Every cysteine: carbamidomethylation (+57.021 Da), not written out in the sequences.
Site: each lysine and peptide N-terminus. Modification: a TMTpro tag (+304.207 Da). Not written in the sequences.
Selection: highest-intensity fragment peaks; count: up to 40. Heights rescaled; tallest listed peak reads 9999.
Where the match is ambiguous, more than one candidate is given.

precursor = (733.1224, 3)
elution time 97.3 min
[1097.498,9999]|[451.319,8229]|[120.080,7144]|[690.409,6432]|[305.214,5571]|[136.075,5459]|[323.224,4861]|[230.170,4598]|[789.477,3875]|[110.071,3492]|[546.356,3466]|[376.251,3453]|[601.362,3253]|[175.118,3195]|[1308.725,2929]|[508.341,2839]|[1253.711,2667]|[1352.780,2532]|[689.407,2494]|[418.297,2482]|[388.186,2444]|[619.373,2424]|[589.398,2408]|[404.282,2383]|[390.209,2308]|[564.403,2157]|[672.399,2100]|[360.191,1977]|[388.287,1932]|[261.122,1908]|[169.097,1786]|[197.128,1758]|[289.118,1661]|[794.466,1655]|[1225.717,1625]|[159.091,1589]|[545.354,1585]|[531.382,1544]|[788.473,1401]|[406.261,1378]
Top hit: TNDKWVIPALK
Probability: 90%
Share of listed intensity explained: 20% | Backbone bonds with an ion: 5 of 10 | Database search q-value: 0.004 | Protein match: Ubiquitin carboxyl-terminal hydrolase 9X (Usp9x, P70398) | Position in protein: 561-571 | Taxon: Mus musculus | Stretches of unproven order: N2-W5, I7-A9
Peak assignments: 159.091 -> immonium W; 305.214 -> tag ion; 406.261 -> b(1); 451.319 -> y(1); 564.403 -> y(2); 1225.717 -> a(5); 1253.711 -> b(5); 1352.780 -> b(6)
Likely interfering peptide: VQSAVITVPAYFNDSQR/3 at m/z 733.73, with 175.118 -> y(1); 390.209 -> y(3); 619.373 -> b(3); 690.409 -> b(4); 789.477 -> b(5); 1097.498 -> y(9)

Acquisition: Sample organism: Mus musculus. The sample was digested using trypsin. The mass spectrometer was Orbitrap Fusion Lumos.